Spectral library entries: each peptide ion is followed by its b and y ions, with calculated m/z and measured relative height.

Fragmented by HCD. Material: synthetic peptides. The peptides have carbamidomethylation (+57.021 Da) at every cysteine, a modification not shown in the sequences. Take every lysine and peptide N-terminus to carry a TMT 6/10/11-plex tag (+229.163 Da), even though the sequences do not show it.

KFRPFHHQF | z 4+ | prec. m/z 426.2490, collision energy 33
166.09; 37 = y1 / 294.14; 5 = y2 / 294.22; 11 = b1^2 / 297.54; 6 = b3^3 / 367.75; 3 = b2^2 / 378.91; 4 = b5^3 / 424.60; 88 = b6^3 / 431.20; 2 = y3
445.80; 7 = b3^2 / 470.28; 39 = b7^3 / 512.97; 7 = b8^3 / 567.86; 15 = b5^2 / 587.43; 2 = b1 / 636.39; 100 = b6^2 / 704.92; 5 = b7^2 / 1134.72; 1 = b5

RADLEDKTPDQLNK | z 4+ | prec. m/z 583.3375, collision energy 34
286.67; 50 = b3^2 / 343.21; 3 = b4^2 / 376.28; 20 = y1 / 407.73; 4 = b5^2 / 429.59; 6 = b7^3 / 463.27; 17 = b8^3 / 465.25; 20 = b6^2 / 472.27; 4 = y6^2
490.32; 59 = y2 / 533.96; 100 = b10^3 / 572.34; 10 = b3 / 576.65; 35 = b11^3 / 603.40; 20 = y3 / 614.34; 17 = b12^3 / 652.36; 3 = b13^3 / 694.40; 16 = b8^2
701.43; 8 = y8^2 / 731.46; 22 = y4 / 800.44; 16 = b10^2 / 864.47; 14 = b11^2 / 880.00; 13 = y11^2 / 929.49; 3 = b6 / 943.54; 6 = y6

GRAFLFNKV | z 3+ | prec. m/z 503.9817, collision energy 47
118.09; 8 = y1 / 222.15; 100 = b2^2 / 257.67; 11 = b3^2 / 287.19; 18 = b1 / 331.20; 29 = b4^2 / 387.74; 13 = b5^2 / 443.29; 16 = b2 / 461.28; 21 = b6^2
475.34; 68 = y2 / 514.33; 11 = b3 / 518.30; 29 = b7^2 / 589.39; 89 = y3 / 661.40; 16 = b4 / 736.46; 47 = y4 / 774.48; 16 = b5 / 849.54; 13 = y5
1035.59; 32 = b7

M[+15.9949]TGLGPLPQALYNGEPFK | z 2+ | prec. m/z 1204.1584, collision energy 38
376.28; 34 = y1 / 377.21; 9 = b1 / 478.25; 3 = b2 / 523.34; 3 = y2 / 535.27; 8 = b3 / 620.40; 100 = y3 / 648.36; 8 = b4 / 705.38; 11 = b5
746.90; 2 = y11^2 / 749.44; 6 = y4 / 802.43; 2 = b6 / 806.46; 16 = y5 / 915.52; 11 = b7 / 920.50; 11 = y6 / 1083.57; 11 = y7 / 1140.63; 2 = b9
1196.65; 5 = y8 / 1211.67; 1 = b10 / 1267.69; 5 = y9 / 1492.80; 8 = y11 / 1759.96; 1 = y14

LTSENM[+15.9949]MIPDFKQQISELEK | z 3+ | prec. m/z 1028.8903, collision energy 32
343.25; 45 = b1 / 376.28; 55 = y1 / 444.30; 18 = b2 / 505.32; 18 = y2 / 531.33; 9 = b3 / 618.40; 27 = y3 / 660.38; 27 = b4 / 747.45; 9 = y4
774.42; 18 = b5 / 780.97; 9 = y9^2 / 834.48; 36 = y5 / 854.51; 91 = y10^2 / 921.45; 9 = b6 / 941.50; 9 = b12^2 / 947.56; 18 = y6 / 960.55; 100 = y12^2
1017.09; 18 = y13^2 / 1052.50; 18 = b7 / 1075.62; 18 = y7 / 1165.58; 18 = b8 / 1203.68; 9 = y8

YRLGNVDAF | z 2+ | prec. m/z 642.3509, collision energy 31
166.09; 5 = y1 / 237.12; 3 = y2 / 417.25; 3 = b5^2 / 466.78; 2 = b6^2 / 524.29; 100 = b7^2 / 559.81; 14 = b8^2 / 833.48; 1 = b5 / 891.47; 2 = y8
932.55; 1 = b6 / 1047.58; 5 = b7 / 1118.62; 2 = b8

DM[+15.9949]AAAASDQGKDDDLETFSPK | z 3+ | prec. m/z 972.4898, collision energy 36
345.20; 30 = b1 / 376.28; 15 = y1 / 473.33; 100 = y2 / 492.23; 6 = b2 / 560.36; 36 = y3 / 563.27; 6 = b3 / 634.31; 9 = b4 / 705.34; 9 = b5
707.43; 18 = y4 / 760.89; 3 = b11^2 / 776.38; 6 = b6 / 808.48; 24 = y5 / 818.41; 12 = b12^2 / 875.92; 12 = b13^2 / 876.97; 3 = y11^2 / 905.49; 12 = y12^2
933.43; 24 = b14^2 / 937.52; 12 = y6 / 969.51; 33 = y13^2 / 978.44; 15 = b8 / 989.98; 3 = b15^2 / 1027.03; 6 = y14^2 / 1050.60; 39 = y7 / 1054.50; 6 = b16^2
1070.54; 9 = y15^2 / 1105.02; 6 = b17^2 / 1106.06; 15 = y16^2 / 1141.58; 12 = y17^2 / 1165.63; 18 = y8 / 1177.10; 12 = y18^2 / 1178.55; 3 = b18^2 / 1212.62; 12 = y19^2
1222.07; 6 = b19^2 / 1280.66; 12 = y9 / 1395.68; 6 = y10

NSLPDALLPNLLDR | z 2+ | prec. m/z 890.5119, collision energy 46
175.12; 90 = y1 / 290.15; 8 = y2 / 344.21; 80 = b1 / 431.25; 100 = b2 / 544.33; 45 = b3 / 570.32; 2 = y10^2 / 630.36; 2 = y5 / 641.38; 1 = b4
727.41; 18 = y6 / 756.41; 43 = b5 / 827.45; 26 = b6 / 840.49; 4 = y7 / 940.53; 10 = b7 / 953.58; 2 = y8 / 1024.61; 21 = y9 / 1053.61; 2 = b8
1139.64; 2 = y10 / 1236.69; 6 = y11

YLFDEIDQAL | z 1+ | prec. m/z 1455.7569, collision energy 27
393.23; 17 = b1 / 506.32; 24 = b2 / 653.39; 22 = b3 / 768.41; 73 = b4 / 897.46; 59 = b5 / 1010.54; 57 = b6 / 1063.53; 2 = y9 / 1125.57; 100 = b7
1253.63; 58 = b8 / 1324.66; 66 = b9

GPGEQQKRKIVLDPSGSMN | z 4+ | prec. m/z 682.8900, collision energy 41
133.06; 68 = y1 / 264.10; 14 = y2 / 287.19; 10 = b1 / 441.27; 3 = b3 / 566.35; 2 = b9^3 / 570.31; 8 = b4 / 592.24; 2 = y6 / 592.35; 1 = b7^2
604.05; 5 = b10^3 / 637.07; 11 = b11^3 / 670.40; 3 = b8^2 / 674.76; 7 = b12^3 / 698.37; 1 = b5 / 713.11; 100 = b13^3 / 745.46; 2 = b14^3 / 774.47; 4 = b15^3
793.48; 6 = b16^3 / 822.49; 3 = b17^3 / 849.02; 1 = b9^2 / 905.57; 1 = b10^2 / 955.10; 4 = b11^2 / 1069.16; 5 = b13^2

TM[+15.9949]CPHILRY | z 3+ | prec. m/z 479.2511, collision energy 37
182.08; 7 = y1 / 331.22; 26 = b1 / 338.18; 8 = y2 / 351.21; 18 = y5^2 / 399.73; 20 = y6^2 / 436.70; 8 = b5^2 / 451.27; 49 = y3 / 478.25; 20 = b2
479.75; 4 = y7^2 / 493.24; 1 = b6^2 / 564.35; 100 = y4 / 638.28; 16 = b3 / 701.41; 50 = y5 / 798.46; 50 = y6 / 872.40; 1 = b5 / 958.49; 6 = y7

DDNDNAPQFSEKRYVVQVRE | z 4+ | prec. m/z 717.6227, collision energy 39
148.06; 4 = y1 / 304.16; 8 = y2 / 345.20; 29 = b1 / 403.23; 5 = y3 / 460.22; 47 = b2 / 469.29; 14 = y9^3 / 531.29; 8 = y4 / 574.27; 32 = b3
590.34; 2 = y12^3 / 630.36; 10 = y5 / 659.33; 3 = b13^3 / 665.37; 21 = y14^3 / 689.05; 4 = y15^3 / 689.29; 100 = b4 / 703.43; 9 = y9^2 / 727.07; 6 = y16^3
729.43; 7 = y6 / 767.95; 2 = y10^2 / 779.73; 1 = b16^3 / 803.34; 46 = b5 / 811.46; 5 = y11^2 / 822.42; 2 = b17^3 / 841.76; 1 = y19^3 / 874.37; 21 = b6
885.00; 8 = y12^2 / 892.49; 8 = y7 / 949.03; 3 = y13^2 / 997.55; 21 = y14^2 / 1033.07; 2 = y15^2 / 1090.09; 1 = y16^2

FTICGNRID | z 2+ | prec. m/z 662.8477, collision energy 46
134.04; 3 = y1 / 247.13; 5 = y2 / 377.24; 55 = b1 / 403.23; 8 = y3 / 478.29; 100 = b2 / 517.27; 4 = y4 / 539.79; 10 = b7^2 / 574.29; 11 = y5
591.37; 37 = b3 / 734.33; 7 = y6 / 751.40; 16 = b4 / 808.42; 11 = b5 / 847.41; 6 = y7 / 922.47; 13 = b6 / 948.46; 8 = y8